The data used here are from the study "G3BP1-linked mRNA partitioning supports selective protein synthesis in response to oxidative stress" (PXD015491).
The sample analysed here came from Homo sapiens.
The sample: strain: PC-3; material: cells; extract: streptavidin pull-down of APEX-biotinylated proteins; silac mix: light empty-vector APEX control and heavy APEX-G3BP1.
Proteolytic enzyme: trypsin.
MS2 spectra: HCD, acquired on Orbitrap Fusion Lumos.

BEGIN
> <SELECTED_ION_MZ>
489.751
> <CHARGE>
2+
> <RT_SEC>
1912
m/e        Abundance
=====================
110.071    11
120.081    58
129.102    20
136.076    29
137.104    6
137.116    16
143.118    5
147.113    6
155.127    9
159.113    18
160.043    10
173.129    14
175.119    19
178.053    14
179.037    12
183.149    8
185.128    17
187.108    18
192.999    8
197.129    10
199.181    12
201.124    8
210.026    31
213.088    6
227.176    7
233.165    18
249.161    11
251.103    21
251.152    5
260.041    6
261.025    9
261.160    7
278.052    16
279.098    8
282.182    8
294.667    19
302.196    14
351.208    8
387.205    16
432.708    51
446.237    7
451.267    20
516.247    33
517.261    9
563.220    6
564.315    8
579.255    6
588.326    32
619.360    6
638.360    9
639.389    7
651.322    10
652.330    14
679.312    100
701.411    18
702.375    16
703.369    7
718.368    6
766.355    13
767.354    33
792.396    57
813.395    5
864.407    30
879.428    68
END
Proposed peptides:
1. VSIYEAMR[Label:13C(6)15N(4)] [0.99]
Explained intensity: 33% | Residues the ladder does not order: A6-M7
Ion assignments: {"136.076": "imm(Y)", "159.113": "a2+", "185.128": "y1+", "187.108": "b2+", "282.182": "b3-H2O+", "387.205": "y3+", "516.247": "y4+", "679.312": "y5+", "792.396": "y6+", "879.428": "y7+"}